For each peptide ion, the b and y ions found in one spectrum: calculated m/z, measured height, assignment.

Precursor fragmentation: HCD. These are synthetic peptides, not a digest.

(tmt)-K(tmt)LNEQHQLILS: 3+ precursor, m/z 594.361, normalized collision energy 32
(781.97 0.069) "b9^2"
(725.43 0.276) "b8^2"
(668.89 0.483) "b7^2"
(604.86 1.000) "b6^2"
(536.33 0.379) "b5^2"
(472.30 0.138) "b4^2"
(219.13 0.103) "y2"
(110.07 0.103) "immonium H"

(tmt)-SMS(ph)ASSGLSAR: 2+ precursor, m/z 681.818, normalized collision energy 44
(748.39 0.080) "y8"
(677.36 0.060) "y7"
(590.33 0.050) "y6"
(503.29 0.060) "y5"
(448.24 0.100) "b2"
(446.27 0.030) "y4"
(333.19 0.090) "y3"
(317.20 0.350) "b1"
(246.16 0.090) "y2"
(175.12 1.000) "y1"

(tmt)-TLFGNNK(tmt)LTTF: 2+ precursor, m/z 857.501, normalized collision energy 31
(1447.87 0.060) "b9"
(1383.78 0.060) "y10"
(1270.70 0.100) "y9"
(1123.63 0.100) "y8"
(1066.61 0.040) "y7"
(952.57 0.020) "y6"
(876.48 0.020) "b6"
(838.52 0.020) "y5"
(774.96 0.500) "b10^2"
(762.43 0.020) "b5"
(724.44 1.000) "b9^2"
(692.40 0.100) "y10^2"
(673.91 0.180) "b8^2"
(617.37 0.140) "b7^2"
(591.37 0.080) "b3"
(444.30 0.080) "b2"
(331.22 0.080) "b1"
(267.13 0.120) "y2"
(166.09 0.040) "y1"

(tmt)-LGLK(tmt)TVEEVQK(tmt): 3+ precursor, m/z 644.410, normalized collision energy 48
(1199.78 0.060) "b7"
(1061.60 0.060) "y7"
(971.67 0.080) "b5"
(960.56 0.060) "y6"
(870.62 0.080) "b4"
(861.49 0.160) "y5"
(794.99 0.040) "y10^2"
(732.45 0.190) "y4"
(664.91 0.220) "b8^2"
(603.40 0.310) "y3"
(600.39 0.440) "b7^2"
(535.87 0.180) "b6^2"
(513.36 0.470) "b3"
(504.33 0.560) "y2"
(486.34 0.330) "b5^2"
(435.81 0.310) "b4^2"
(400.28 0.840) "b2"
(376.28 1.000) "y1"
(343.25 0.710) "b1"

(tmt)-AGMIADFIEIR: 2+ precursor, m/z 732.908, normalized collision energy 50
(935.49 0.030) "b7"
(792.43 0.010) "y6"
(788.42 0.480) "b6"
(677.40 0.130) "y5"
(673.39 0.090) "b5"
(602.35 0.200) "b4"
(530.33 0.020) "y4"
(489.27 0.520) "b3"
(417.25 0.060) "y3"
(358.23 0.530) "b2"
(339.20 0.020) "y5^2"
(301.21 0.310) "b1"
(288.20 0.720) "y2"
(175.12 1.000) "y1"

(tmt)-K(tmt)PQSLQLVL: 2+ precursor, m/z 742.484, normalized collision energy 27
(1140.71 0.010) "b6"
(1012.66 0.010) "b5"
(897.54 0.020) "y8"
(676.94 1.000) "b8^2"
(627.40 0.720) "b7^2"
(587.43 0.070) "b1"
(570.86 0.320) "b6^2"
(506.83 0.040) "b5^2"
(231.17 0.020) "y2"

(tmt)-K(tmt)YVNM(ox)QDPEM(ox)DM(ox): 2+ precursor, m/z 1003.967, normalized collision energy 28
(1579.82 0.020) "b9"
(1420.51 0.010) "y11"
(1353.72 0.480) "b7"
(1238.70 0.070) "b6"
(1158.37 0.030) "y9"
(1110.64 0.040) "b5"
(1044.33 0.010) "y8"
(921.44 0.420) "b11^2"
(897.30 0.010) "y7"
(863.93 0.150) "b10^2"
(849.56 0.120) "b3"
(790.41 0.240) "b9^2"
(769.24 0.080) "y6"
(750.49 0.050) "b2"
(725.89 0.030) "b8^2"
(677.37 1.000) "b7^2"
(654.21 0.790) "y5"
(619.85 0.020) "b6^2"
(587.43 0.120) "b1"
(428.12 0.120) "y3"
(281.08 0.040) "y2"
(166.05 0.020) "y1"

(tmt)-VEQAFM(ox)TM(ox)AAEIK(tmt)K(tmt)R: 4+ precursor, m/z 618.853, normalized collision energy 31
(951.48 0.045) "b6"
(834.98 0.114) "y10^2"
(804.45 0.318) "b5"
(766.77 0.023) "b14^3"
(761.46 0.318) "y9^2"
(715.39 0.023) "y14^3"
(710.94 0.182) "y8^2"
(657.38 1.000) "b4"
(637.42 0.568) "y7^2"
(606.01 0.114) "y11^3"
(601.90 0.318) "y6^2"
(586.34 0.455) "b3"
(566.38 0.091) "y5^2"
(556.99 0.136) "y10^3"
(507.98 0.205) "y9^3"
(501.86 0.045) "y4^2"
(474.30 0.091) "y8^3"
(458.28 0.114) "b2"
(425.28 0.045) "y7^3"
(334.91 0.159) "y4^3"
(329.24 0.114) "b1"
(175.12 0.136) "y1"

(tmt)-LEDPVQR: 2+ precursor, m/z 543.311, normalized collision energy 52
(684.38 0.070) "b4"
(587.32 0.820) "b3"
(499.30 1.000) "y4"
(472.30 0.320) "b2"
(402.25 0.040) "y3"
(343.25 0.250) "b1"
(303.18 0.110) "y2"
(175.12 0.640) "y1"